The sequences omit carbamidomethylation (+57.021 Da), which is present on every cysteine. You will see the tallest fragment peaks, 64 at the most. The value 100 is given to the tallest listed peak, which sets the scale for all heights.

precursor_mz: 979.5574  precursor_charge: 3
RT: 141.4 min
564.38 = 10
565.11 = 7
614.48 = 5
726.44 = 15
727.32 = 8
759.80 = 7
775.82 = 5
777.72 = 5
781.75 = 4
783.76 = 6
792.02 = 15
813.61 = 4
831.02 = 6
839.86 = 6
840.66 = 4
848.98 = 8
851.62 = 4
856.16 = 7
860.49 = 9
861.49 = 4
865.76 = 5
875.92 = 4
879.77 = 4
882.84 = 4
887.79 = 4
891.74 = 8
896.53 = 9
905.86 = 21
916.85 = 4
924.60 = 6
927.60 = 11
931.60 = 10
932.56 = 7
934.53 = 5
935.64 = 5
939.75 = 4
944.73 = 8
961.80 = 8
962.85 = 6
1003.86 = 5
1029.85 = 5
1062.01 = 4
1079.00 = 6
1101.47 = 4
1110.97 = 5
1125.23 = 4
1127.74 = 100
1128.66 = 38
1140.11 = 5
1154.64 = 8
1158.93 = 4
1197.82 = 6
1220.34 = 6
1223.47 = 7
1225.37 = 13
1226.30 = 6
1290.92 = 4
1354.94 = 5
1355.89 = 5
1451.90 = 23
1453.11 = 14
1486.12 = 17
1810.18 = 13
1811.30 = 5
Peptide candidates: {"SLKGIDSLLSIVQMPGGIPVATTAIGAAGAK": "tentative", "SLKGLDSLLSIVQMPGGIPVATTAIGAAGAK": "tentative"}
These differ only by I and L, which have the same mass.
Annotation for the first candidate:
  564.38 b11²⁺ or y13²⁺
  614.48 b6
  726.44 y17²⁺
  792.02 y18²⁺ or b15²⁺
  848.98 b17²⁺
  856.16 y19²⁺
  860.49 y10
  861.49 y10 13C
  896.53 y20-H2O²⁺ or b18-H2O²⁺
  905.86 y20²⁺ or b18²⁺
  927.60 b9
  931.60 y11
  932.56 y11 13C
  1003.86 b20²⁺
  1127.74 y13 or b11
  1451.90 y17
  1486.12 b14
  1810.18 b18 or y20

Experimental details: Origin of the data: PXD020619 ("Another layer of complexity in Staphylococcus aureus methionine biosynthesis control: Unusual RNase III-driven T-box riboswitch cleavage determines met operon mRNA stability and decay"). Organism(s): Staphylococcus aureus subsp. aureus str. Newman. The peptides come from proteins digested with trypsin. Peptides were fragmented with CID. Expect fragment mass errors of up to 0.5 m/z.